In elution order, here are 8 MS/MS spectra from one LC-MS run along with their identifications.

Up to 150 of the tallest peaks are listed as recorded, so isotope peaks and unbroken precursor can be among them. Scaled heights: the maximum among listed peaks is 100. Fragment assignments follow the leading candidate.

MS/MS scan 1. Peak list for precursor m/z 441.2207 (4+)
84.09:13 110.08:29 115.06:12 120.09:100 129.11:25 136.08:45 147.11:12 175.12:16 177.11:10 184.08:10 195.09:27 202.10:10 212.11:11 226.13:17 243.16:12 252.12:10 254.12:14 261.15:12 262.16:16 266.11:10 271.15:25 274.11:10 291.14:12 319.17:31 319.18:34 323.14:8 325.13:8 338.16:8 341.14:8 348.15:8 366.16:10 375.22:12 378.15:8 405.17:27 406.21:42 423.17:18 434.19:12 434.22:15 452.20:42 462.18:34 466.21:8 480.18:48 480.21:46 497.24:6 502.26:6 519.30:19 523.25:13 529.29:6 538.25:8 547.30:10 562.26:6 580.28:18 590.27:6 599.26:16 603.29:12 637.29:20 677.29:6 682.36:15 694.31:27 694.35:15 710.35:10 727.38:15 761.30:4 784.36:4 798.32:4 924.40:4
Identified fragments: b2++ (136.08) | a3 (406.21) | b2 (271.15) | a4 (519.30) | b3 (434.22) | a5 (682.36) | b2-NH3 (254.12) | y2 (261.15) | a2 (243.16) | y1 (147.11) | y7++ (434.19) | b5 (710.35) | b4 (547.30) | y4 (538.25) | b4-H2O (529.29) | y8 (924.40)
Proposed peptides:
1) RNYIYKGEEAYNNK: 99%
Matched intensity: 23%

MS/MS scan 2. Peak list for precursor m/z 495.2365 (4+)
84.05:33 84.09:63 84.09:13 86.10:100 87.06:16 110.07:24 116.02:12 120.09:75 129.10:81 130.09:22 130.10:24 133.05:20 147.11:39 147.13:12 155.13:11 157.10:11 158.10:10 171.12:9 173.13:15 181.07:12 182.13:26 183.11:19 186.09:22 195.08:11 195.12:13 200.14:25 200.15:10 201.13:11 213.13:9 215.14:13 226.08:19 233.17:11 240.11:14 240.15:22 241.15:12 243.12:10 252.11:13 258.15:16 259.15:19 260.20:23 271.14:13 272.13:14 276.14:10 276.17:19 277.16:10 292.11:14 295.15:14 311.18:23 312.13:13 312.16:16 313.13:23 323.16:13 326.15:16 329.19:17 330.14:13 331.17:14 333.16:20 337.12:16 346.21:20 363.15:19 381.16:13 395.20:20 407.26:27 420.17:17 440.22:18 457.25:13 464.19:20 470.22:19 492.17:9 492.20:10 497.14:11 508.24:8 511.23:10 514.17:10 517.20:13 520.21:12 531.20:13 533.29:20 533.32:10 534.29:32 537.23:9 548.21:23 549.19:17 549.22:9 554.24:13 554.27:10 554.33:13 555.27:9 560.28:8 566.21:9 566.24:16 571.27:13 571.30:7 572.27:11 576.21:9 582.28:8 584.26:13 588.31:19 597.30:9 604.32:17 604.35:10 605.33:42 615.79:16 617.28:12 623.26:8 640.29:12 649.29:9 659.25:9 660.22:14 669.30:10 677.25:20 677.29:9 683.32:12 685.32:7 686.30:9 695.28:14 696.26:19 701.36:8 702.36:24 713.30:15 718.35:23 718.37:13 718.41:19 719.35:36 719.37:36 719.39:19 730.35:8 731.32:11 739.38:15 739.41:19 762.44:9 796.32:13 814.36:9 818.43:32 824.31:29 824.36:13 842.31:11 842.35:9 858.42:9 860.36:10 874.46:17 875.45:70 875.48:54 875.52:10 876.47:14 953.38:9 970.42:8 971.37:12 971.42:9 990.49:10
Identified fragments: y1 (147.11) | y3 (407.26) | b2 (200.14) | Imm-H (110.07) | y2 (260.20) | y1-NH3 (130.09) | b2-NH3 (183.11) | y6 (739.41) | b4-NH3 (440.22) | b3-NH3 (312.16) | y10-NH3++ (615.79) | b6-H2O (713.30) | y7 (876.47) | b5 (571.27) | y4 (554.33) | y15+++ (617.28) | b8-NH3 (971.37) | b6 (731.32) | b7-NH3 (842.35) | y9++ (560.28)
Proposed peptides:
1) KAEQNC[Carbamidomethyl]QENHGQFFIK: 99%
Matched intensity: 14%

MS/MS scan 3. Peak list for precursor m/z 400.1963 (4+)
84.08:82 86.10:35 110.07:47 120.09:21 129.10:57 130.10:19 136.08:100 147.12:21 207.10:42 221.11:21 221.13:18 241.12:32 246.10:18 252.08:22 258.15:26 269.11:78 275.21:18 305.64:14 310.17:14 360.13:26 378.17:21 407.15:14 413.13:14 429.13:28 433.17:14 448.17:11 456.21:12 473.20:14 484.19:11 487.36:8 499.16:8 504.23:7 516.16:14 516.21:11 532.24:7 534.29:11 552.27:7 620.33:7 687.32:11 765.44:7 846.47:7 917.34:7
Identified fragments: b2 (269.11) | Imm-H (110.07) | b3 (429.13) | y4 (487.36) | y6 (765.44)
Proposed peptides:
1) MHC[Carbamidomethyl]SVM[Oxidation]AYDVIKK: 90%
Matched intensity: 17%

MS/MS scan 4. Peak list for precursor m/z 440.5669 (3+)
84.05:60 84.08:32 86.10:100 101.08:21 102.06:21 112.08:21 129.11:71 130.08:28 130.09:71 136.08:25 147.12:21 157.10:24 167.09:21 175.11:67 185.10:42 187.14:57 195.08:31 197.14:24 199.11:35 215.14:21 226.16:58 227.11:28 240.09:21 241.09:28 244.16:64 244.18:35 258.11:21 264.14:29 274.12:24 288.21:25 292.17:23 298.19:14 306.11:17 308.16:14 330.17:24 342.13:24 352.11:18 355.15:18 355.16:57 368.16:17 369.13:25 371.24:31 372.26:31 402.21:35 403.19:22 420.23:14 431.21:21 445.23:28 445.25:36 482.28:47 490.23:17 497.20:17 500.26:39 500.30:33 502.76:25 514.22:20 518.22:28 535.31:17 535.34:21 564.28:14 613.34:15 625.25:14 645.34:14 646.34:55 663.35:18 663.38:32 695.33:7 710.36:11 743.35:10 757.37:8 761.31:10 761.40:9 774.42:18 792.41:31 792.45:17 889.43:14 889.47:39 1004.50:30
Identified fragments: y2 (244.16) | b2-H2O (185.10) | y7 (889.47) | y5 (663.38) | y3 (372.26) | y8 (1004.50) | y8++ (502.76) | b4 (431.21) | y6-H2O (774.42)
Proposed peptides:
1) TTIDPEQYKPK: 90%
Matched intensity: 14%

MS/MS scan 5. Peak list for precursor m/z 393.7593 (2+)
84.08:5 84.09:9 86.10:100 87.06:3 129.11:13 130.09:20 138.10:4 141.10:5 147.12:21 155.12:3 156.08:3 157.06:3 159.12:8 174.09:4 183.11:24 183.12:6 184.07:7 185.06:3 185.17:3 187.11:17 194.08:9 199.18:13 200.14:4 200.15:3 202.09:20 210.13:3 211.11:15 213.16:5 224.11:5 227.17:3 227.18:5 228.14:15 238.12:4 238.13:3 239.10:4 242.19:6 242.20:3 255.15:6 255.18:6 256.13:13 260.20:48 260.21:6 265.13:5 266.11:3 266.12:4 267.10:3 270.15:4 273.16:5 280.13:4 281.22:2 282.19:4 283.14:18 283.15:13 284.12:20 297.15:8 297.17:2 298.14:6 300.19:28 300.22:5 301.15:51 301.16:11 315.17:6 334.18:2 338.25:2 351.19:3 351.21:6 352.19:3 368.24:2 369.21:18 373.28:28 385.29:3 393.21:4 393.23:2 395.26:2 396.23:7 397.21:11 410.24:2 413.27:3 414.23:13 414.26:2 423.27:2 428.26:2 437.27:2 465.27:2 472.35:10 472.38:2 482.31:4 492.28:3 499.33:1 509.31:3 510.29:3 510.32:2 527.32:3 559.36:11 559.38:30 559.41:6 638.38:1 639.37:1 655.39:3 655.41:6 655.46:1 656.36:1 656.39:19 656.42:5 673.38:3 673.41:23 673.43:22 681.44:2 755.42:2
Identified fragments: internal NSV (301.15) | y2 (260.20) | y5 (559.38) | y3 (373.28) | internal SVL (300.19) | y6 (673.43) | y1 (147.12) | y1-NH3 (130.09) | y6-NH3 (656.39) | b2 (228.14) | b2-NH3 (211.11) | b4 (414.23) | b4-NH3 (397.21) | y4 (472.35) | b3-H2O (297.15) | b4-H2O (396.23) | b3-NH3 (298.14) | y6-H2O (655.41) | b3 (315.17) | Imm-K-NH3 (84.08) | a2 (200.14) | b5-NH3 (510.29) | b5 (527.32) | b2-H2O (210.13) | b5-H2O (509.31) | a5 (499.33)
Proposed peptides:
1) LNSVLLK: 99%
Matched intensity: 41%

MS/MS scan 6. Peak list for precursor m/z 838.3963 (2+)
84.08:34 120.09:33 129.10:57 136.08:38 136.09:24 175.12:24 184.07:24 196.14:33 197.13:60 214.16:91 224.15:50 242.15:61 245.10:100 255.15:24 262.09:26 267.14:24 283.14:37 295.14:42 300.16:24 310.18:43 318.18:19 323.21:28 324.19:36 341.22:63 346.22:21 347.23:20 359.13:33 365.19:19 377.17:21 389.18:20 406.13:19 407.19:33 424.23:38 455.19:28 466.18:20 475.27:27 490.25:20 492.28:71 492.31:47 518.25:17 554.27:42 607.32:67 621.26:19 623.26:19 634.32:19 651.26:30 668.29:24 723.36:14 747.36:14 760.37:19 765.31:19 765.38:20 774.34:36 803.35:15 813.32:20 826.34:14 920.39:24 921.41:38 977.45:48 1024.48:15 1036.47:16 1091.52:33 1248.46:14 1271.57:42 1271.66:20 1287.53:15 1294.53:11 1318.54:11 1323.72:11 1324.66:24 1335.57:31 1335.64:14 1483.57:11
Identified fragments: a2 (214.16) | b3 (341.22) | b2 (242.15) | y8 (977.45) | y2 (310.18) | Imm-Y (136.08) | b3-NH3 (324.19) | y9 (1091.52) | y3-NH3 (407.19) | y11 (1335.57) | b3-H2O (323.21) | y6 (765.38) | y5-NH3 (634.32)
Proposed peptides:
1) QLVPM[Oxidation]NPDNQVNYK: 90%
Matched intensity: 25%

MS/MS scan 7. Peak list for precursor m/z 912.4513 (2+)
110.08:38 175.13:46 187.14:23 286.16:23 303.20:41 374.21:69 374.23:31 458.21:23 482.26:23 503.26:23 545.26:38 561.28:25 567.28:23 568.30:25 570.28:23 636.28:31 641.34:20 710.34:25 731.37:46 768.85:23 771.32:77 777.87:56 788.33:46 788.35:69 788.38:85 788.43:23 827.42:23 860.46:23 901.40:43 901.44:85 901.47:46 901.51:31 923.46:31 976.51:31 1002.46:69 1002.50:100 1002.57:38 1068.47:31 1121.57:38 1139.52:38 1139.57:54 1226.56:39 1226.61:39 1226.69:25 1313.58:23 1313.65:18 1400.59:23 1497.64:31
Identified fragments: y10 (1002.50) | y8 (788.38) | y4 (374.21) | y16++ (777.87) | y11 (1139.57) | y9 (901.47) | y12 (1226.61) | y11-H2O (1121.57) | b10 (923.46) | y11-H2O++ (561.28) | y11++ (570.28) | y17++ (827.42) | y5 (503.26) | y16-H2O++ (768.85) | y13 (1313.65)
Proposed peptides:
1) IGVGPSSSHTIGPMEAGAR: 90%
Matched intensity: 35%

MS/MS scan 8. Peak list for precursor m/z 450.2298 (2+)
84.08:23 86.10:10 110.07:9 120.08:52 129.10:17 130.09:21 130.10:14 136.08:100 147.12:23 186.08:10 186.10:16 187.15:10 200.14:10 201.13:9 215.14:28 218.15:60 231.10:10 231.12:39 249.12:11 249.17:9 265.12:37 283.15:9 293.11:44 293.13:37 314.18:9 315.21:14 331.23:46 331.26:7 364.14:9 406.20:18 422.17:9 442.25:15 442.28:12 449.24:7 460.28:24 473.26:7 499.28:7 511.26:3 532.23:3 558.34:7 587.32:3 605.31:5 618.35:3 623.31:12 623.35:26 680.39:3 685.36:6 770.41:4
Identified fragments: y2 (218.15) | y3 (331.23) | y5 (623.35) | y4 (460.28) | y1-NH3 (130.09) | internal YEL (406.20) | y1-H2O (129.10) | a2 (249.12) | Imm-L/I (86.10) | y2-H2O (200.14) | b3-H2O (422.17) | y2-NH3 (201.13) | y6 (770.41)
Proposed peptides:
1) EFYELAK: 99%
Matched intensity: 31%

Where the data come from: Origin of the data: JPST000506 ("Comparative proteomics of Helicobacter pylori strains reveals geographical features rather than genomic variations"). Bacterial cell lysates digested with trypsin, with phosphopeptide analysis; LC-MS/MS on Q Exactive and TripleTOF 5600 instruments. Sample conditions: organism: Helicobacter pylori. The proteins had been digested by trypsin.